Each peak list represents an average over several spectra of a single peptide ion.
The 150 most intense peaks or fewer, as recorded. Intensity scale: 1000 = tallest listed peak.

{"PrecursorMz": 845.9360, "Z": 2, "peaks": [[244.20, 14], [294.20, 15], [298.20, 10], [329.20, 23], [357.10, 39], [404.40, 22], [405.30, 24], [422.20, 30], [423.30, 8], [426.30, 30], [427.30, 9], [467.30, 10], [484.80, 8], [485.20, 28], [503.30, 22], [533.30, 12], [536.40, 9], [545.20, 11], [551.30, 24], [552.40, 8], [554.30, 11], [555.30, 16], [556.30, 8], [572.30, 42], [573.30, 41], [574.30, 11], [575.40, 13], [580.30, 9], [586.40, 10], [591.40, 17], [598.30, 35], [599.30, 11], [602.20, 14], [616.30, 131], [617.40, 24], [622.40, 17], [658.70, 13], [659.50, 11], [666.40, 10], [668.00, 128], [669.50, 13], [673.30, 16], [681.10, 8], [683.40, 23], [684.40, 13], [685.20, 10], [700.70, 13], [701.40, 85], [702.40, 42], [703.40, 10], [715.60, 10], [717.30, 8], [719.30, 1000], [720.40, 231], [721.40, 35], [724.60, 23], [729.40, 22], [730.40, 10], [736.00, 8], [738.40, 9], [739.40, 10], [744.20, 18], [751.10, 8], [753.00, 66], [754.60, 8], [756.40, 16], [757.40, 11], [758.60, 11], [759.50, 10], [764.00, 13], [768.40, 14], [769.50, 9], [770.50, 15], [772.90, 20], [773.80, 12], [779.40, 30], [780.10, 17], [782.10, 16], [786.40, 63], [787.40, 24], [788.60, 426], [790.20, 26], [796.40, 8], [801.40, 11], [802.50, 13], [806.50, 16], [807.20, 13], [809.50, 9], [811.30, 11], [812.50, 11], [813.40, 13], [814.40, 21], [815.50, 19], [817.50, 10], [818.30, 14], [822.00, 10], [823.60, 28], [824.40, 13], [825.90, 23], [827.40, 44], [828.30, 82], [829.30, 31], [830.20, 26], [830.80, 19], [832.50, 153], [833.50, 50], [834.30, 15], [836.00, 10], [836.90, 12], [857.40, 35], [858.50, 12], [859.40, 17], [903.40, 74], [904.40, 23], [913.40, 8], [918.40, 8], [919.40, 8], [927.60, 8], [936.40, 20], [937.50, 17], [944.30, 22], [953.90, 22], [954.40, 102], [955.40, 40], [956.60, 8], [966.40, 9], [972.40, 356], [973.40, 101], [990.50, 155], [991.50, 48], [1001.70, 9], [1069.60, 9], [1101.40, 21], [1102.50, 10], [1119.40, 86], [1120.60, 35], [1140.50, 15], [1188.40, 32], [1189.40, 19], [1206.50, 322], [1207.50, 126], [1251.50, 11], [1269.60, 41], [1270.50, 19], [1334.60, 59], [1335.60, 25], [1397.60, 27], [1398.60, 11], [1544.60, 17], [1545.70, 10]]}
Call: DAGLKSESAIPAEQFK
Reliability: 99%
Formula: C74H119N19O26 | Calculated monoisotopic mass: 1689.8574 Da | Intensity explained: 66% | Backbone bonds with an ion: 12 of 15 | From protein: Small ribosomal subunit protein bS1 (rpsA, P0AG67) | Organism: Escherichia coli
Annotation: 329.20 is a4, 357.10 is b4, 422.20 is y3, 423.30 is y3 iso1, 485.20 is b5, 551.30 is y4, 552.40 is y4 iso1, 572.30 is b6, 668.00 is y12 2+, 683.40 is b7-H2O, 684.40 is b7-H2O iso1, 701.40 is b7, 702.40 is b7 iso1, 719.30 is y6, 720.40 is y6 iso1, 753.00 is y14 2+, 788.60 is y15 2+, 814.40 is y7-H2O, 832.50 is y7, 833.50 is y7 iso1, 903.40 is y8, 904.40 is y8 iso1, 954.40 is b10-H2O, 972.40 is b10, 990.50 is y9, 991.50 is y9 iso1, 1101.40 is y10-H2O, 1119.40 is y10, 1120.60 is y10 iso1, 1206.50 is y11, 1207.50 is y11 iso1, 1269.60 is b13, 1270.50 is b13 iso1, 1334.60 is y12, 1335.60 is y12 iso1, 1397.60 is b14, 1398.60 is b14 iso1

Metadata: The sample comes from Escherichia coli. The data were collected using CID fragmentation. The fragment scans are low resolution (about ±0.5 m/z).